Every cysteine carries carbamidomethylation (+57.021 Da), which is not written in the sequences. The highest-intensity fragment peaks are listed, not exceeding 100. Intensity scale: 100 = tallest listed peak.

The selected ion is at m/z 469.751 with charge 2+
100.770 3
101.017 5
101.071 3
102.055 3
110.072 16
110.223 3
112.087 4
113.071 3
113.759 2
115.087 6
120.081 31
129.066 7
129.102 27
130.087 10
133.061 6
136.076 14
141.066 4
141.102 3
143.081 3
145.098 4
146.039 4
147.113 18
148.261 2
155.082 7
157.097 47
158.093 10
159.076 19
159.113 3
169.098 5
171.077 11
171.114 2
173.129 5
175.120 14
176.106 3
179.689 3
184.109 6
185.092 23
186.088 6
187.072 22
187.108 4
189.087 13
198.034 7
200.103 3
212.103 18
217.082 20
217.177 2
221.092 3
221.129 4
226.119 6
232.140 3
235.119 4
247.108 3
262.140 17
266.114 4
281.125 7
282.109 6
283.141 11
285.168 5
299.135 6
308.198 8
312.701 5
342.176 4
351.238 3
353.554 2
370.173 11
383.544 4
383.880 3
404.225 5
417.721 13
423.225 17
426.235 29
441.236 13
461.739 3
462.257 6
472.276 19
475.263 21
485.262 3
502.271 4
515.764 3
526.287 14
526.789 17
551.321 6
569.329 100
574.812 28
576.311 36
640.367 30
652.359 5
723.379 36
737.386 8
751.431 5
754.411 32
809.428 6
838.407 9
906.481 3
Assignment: SPNAPPIDK
Estimated confidence: confident
Elemental formula: C41H67N11O14
Cleavages seen: 7 of 8
Source protein: Probable integral membrane protein (Rv0537c, O06403)
Protein's organism: Mycobacterium tuberculosis
Measured neutral mass: 937.487 Da
Order not fixed by the main ion series: P6-I7
Peaks accounted for: 129.102 (y1-H2O); 130.087 (y1-NH3); 147.113 (y1); 157.097 (a2); 185.092 (b2); 262.140 (y2); 281.125 (b3-H2O); 282.109 (b3-NH3); 283.141 (int. PNA); 285.168 (y5^2+); 299.135 (b3); 308.198 (int. PPI); 342.176 (a4); 370.173 (b4); 417.721 (y8-NH3^2+); 423.225 (int. PPID); 426.235 (y8^2+); 472.276 (y4); 551.321 (y5-H2O); 569.329 (y5); 640.367 (y6); 737.386 (y7-NH3); 754.411 (y7)

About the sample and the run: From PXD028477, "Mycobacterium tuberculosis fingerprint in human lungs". Species listed for the study: Homo sapiens and Mycobacterium tuberculosis H37Rv. EBC lyophilised; 35 µg protein in 5% SDS, TCEP/chloroacetamide, S-Trap trypsin digestion; nanoLC C18 50 cm, 60 min gradient, Q Exactive HF-X DDA top12 HCD; Mascot search against human and M. tuberculosis H37Rv. Conditions of this sample: material: exhaled breath condensate; extract: total protein, trypsin digest. Enzyme: trypsin. Source instrument: Q Exactive HF-X.